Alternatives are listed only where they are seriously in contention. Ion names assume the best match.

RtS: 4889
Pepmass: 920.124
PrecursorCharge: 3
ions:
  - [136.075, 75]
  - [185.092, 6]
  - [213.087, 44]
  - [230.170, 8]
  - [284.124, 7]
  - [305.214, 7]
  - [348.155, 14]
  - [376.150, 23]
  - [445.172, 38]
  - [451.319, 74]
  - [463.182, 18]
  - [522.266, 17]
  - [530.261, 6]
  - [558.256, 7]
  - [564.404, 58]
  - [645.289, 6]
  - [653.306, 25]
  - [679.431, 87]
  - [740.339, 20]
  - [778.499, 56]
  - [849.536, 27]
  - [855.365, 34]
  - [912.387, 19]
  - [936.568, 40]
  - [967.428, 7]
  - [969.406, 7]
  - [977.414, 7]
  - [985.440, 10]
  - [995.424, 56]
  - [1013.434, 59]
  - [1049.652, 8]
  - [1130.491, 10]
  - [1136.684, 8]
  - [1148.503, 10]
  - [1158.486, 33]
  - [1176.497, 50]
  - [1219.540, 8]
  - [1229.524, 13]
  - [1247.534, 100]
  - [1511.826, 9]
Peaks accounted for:
451.32	y1
564.40	y2
679.43	y3
778.50	y4
849.54	y5
936.57	y6
1049.65	y7
1136.68	y8
1511.83	y11
522.27	b2
653.31	b3
740.34	b4
855.37	b5
912.39	b6
1013.43	b7
1176.50	b8
1247.53	b9
995.42	b7-H2O
1158.49	b8-H2O
1229.52	b9-H2O
985.44	a7
1148.50	a8
1219.54	a9
185.09	internal-PD-CO
213.09	internal-PD
284.12	internal-APD
376.15	internal-PDY
463.18	internal-PDYS
136.08	imm. Y
305.21	tag ion
Candidates, best first:
- [TMTpro]-GC[Carbamidomethyl]MSDGTYAPDYSLSAVDLK[TMTpro], probability 99%
Molecular formula: C107[13C]14H190N24[15N]4O40S2; Bonds covered: 16 of 19; Neutral mass: 2757.350 Da

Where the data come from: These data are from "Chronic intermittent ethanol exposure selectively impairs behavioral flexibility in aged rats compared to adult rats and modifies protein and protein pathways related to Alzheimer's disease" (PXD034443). Sample: Rattus norvegicus. Sample conditions: material: hippocampus; time: young adult (8 weeks old at start); tmt mix: ethanol gavage and water gavage rats; fraction: 22. Digestion: trypsin. The mass spectrometer used for acquisition was Q Exactive HF.